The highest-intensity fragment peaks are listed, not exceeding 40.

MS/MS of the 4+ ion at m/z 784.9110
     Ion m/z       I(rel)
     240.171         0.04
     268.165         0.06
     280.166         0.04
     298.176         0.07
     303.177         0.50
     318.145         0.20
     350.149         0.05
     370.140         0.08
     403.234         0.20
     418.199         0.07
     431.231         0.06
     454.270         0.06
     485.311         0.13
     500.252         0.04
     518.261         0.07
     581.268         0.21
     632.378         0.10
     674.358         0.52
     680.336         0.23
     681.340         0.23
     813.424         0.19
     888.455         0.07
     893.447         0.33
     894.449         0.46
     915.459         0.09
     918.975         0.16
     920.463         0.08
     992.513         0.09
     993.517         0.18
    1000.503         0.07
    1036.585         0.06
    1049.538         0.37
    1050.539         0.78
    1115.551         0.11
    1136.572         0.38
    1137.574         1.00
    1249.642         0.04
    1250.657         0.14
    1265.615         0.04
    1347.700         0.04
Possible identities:
- VLGTPTREQIREMNPNYTEFKFPQIK (prob. 0.90)
Mods: none | Matched intensity: 15% | Bond coverage: 8 of 25 | Precursor neutral mass: 3135.615 Da | Order not shown by the fragments: V1-I10, R11-N14, P15-N16, F20-K21, P23-K26
Identified fragments:
y4 485.311
y5 632.378
y7²⁺ 454.270
y8 1036.585
y16³⁺ 681.340
b14²⁺ 813.424
b16²⁺ 918.975
b17²⁺ 1000.503
b19²⁺ 1115.551
Likely also present: YGPLSGVNVVYDQR [z=2] - y2 303.177, b3 318.145, b4 431.231, b5 518.261, y4 581.268, y5 680.336, y7 893.447, y8 992.513, y9 1049.538, y10 1136.572

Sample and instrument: The sample material stems from Mus musculus. Sample conditions: material: nuclear extract; extract: GFP-trap immunoprecipitate. Peptides were produced with trypsin as the protease. Run on Q Exactive HF-X, fragmented with HCD.